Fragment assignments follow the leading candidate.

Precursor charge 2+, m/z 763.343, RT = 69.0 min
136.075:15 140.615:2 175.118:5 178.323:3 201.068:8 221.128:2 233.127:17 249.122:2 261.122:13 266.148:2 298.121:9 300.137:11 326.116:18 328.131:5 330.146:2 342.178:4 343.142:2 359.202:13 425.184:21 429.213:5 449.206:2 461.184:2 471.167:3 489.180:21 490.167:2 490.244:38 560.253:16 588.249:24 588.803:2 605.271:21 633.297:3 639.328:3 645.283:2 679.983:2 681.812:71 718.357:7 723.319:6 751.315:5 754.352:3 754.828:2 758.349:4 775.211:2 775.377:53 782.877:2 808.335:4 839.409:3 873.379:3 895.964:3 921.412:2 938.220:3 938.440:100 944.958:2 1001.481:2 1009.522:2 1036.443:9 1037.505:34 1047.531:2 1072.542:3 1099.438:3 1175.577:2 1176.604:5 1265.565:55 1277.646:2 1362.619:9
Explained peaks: 136.075 = imm. Y, 175.118 = y1, 233.127 = a2, 261.122 = b2, 298.121 = internal PC(nem)-CO, 300.137 = internal C(nem)V-CO, 326.116 = internal PC(nem), 328.131 = internal C(nem)V, 342.178 = y3-NH3, 359.202 = y3, 425.184 = internal PC(nem)V, 449.206 = internal YGID, 461.184 = a3, 471.167 = b3-H2O, 489.180 = b3, 490.244 = y4, 560.253 = a4, 588.249 = b4, 605.271 = y5, 681.812 = y11++, 718.357 = y6, 723.319 = a5, 751.315 = b5, 754.828 = parent-NH3++, 758.349 = y7-NH3, 775.377 = y7, 808.335 = b6, 921.412 = b7, 938.440 = y8, 1036.443 = b8, 1037.505 = y9, 1265.565 = y10, 1362.619 = y11
Peptide: YPC(nem)VYGIDMPSR
Probability correct: 99%
Chemical formula: C68H100N16O20S2
Theoretical neutral mass: 1524.6741 Da
Intensity explained: 88%
Backbone bonds with an ion: 10 of 11
Measured neutral mass: 1524.671 Da
Order not fixed by the main ion series: P10-S11

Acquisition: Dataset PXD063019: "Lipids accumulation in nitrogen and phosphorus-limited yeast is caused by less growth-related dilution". The study's record names Yarrowia lipolytica and Rhodotorula toruloides. The sample: strain: IFO0880; material: cells; method: label-free data-dependent acquisition, Orbitrap Fusion Lumos. Enzyme: trypsin. The spectra were recorded with HCD fragmentation.